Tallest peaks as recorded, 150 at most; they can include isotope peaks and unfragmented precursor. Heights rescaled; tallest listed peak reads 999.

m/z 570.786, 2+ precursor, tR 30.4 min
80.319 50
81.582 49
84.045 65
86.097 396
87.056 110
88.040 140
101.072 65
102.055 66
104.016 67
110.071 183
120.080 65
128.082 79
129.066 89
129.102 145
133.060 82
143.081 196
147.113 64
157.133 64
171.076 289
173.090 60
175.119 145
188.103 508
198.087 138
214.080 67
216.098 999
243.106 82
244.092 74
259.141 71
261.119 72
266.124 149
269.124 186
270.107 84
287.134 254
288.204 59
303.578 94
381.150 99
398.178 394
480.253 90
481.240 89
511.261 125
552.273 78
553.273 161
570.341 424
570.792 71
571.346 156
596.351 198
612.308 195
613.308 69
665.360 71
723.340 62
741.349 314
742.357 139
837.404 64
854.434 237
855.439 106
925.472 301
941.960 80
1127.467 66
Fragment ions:
b2 216.098
a2 188.103
imm. L/I 86.097
y3 398.178
y6 741.349
y8 925.472
b3 287.134
y7 854.434
y5 612.308
b3-H2O 269.124
imm. H 110.071
internal-HQ 266.124
y6 M+1 742.357
b2-H2O 198.087
y4 511.261
a1 87.056
y7 M+1 855.439
y3-NH3 381.150
internal-TLHQ 480.253
internal-ETLH 481.240
b3-NH3 270.107
y2-H2O 243.106
y1 133.060
y2-NH3 244.092
y2 261.119
a3 259.141
y5 M+1 613.308
imm. E 102.055
imm. E-H2O 84.045
imm. Q 101.072
y7-NH3 837.404
y6-H2O 723.340
internal-TA 173.090
Candidate peptides:
1. NTALETLHQN - 99%
Modifications: none | Formula: C47H77N15O18 | Theoretical neutral mass: 1139.5571 Da | Bond coverage: 8 of 9 | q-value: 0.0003 | From protein: Actin-related protein 2/3 complex subunit 1A (ARPC1A, Q1JP79) | Protein's organism: Bos taurus | Cleavage: one end was not made by the enzyme | Order taken from the database: N1-T2

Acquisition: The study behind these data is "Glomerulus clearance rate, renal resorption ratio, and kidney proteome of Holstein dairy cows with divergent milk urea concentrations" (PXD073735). The material is from Bos taurus. Enzyme used for proteolysis: trypsin. MS/MS acquired on Q Exactive HF.